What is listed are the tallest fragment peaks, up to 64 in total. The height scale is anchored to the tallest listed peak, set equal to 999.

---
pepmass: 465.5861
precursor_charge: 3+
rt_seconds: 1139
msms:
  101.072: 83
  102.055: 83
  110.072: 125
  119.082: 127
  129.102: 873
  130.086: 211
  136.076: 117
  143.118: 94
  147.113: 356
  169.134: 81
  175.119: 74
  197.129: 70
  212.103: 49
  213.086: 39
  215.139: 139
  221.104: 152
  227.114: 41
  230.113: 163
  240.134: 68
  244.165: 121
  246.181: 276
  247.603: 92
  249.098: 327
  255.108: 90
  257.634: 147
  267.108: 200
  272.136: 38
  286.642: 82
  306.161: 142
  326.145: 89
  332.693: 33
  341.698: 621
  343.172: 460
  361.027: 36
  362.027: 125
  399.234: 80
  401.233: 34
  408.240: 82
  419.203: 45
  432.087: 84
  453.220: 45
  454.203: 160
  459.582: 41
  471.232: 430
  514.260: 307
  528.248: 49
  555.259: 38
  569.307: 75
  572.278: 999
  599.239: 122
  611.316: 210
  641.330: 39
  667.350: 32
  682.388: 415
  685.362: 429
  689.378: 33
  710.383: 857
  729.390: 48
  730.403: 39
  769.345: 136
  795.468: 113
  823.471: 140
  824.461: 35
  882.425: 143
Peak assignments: immonium Q = 101.072, immonium E = 102.055, int. PV-28 = 169.134, y1 = 175.119, int. PV = 197.129, int. TQ-18 = 212.103, int. DP = 213.086, a2 = 215.139, y4-18^2 = 227.114, int. TQ = 230.113, y2-17 = 255.108, b4^2 = 257.634, y2 = 272.136, y5^2 = 286.642, b5^2 = 306.161, y3-17 = 326.145, y3 = 343.172, b3 = 399.234, y4-18 = 453.220, y4-17 = 454.203, parent-18^3 = 459.582, y4 = 471.232, b4 = 514.260, y5-17 = 555.259, y5 = 572.278, b5 = 611.316, y11^2 = 641.330, y6-18 = 667.350, a6 = 682.388, y6 = 685.362, b6 = 710.383, a7 = 795.468, b7 = 823.471
Sequence: LERDPVITQAD[-18.0106]R
Match confidence: fairly high, 90%
Chemical formula: C59H99N19O20; Error: +3.6 ppm; Share of listed intensity explained: 56%; Bonds covered: 10 of 11; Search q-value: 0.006; Protein: Soluble lytic murein transglycosylase SdpA (sdpA, A0A0H3C7P1); Location: 426-437; Neutral mass: 1393.736 Da; Residues whose order the peaks leave open: E2-R3

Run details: Sample from Caulobacter vibrioides. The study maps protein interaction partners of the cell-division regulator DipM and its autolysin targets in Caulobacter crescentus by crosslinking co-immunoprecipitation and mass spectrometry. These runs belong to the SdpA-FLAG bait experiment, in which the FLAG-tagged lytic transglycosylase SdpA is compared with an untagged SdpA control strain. Conditions of this sample: strain: NA1000 derivative; material: cells; extract: anti-FLAG co-immunoprecipitation after formaldehyde crosslinking. Digestion of the proteins employed trypsin. How were the spectra acquired? On Q Exactive Plus, using HCD.